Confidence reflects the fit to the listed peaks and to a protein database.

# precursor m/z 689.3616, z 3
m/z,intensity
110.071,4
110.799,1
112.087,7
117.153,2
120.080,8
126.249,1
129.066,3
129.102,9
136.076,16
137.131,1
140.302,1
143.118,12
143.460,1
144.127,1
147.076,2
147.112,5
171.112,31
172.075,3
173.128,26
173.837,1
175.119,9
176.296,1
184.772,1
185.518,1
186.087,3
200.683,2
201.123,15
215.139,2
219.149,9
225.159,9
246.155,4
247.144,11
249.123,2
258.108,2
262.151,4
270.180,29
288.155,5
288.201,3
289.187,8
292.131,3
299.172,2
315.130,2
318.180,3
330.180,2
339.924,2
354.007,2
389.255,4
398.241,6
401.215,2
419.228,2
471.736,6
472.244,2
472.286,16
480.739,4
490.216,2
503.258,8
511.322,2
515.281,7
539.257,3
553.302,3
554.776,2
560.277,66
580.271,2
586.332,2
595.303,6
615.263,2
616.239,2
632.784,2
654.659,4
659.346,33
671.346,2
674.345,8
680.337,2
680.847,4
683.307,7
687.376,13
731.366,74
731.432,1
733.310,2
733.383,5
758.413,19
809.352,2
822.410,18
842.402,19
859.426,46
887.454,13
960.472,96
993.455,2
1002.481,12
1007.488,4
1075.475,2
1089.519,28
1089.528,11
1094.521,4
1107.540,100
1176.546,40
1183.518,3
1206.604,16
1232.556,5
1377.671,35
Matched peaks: no ion series assigned
Proposed sequence: unknown
Precursor neutral mass: 2065.063 Da

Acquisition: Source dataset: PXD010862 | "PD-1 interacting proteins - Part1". Taxon: Mus musculus. The sample: material: CD4+ effector T cells; extract: Strep-Tactin affinity purification of PD-1 complexes. Proteins were cut into peptides with trypsin. The mass spectrometer used for acquisition was Orbitrap Fusion Lumos. The peak lists were processed by MaxQuant, which moves fragments of known charge to their 1+ m/z.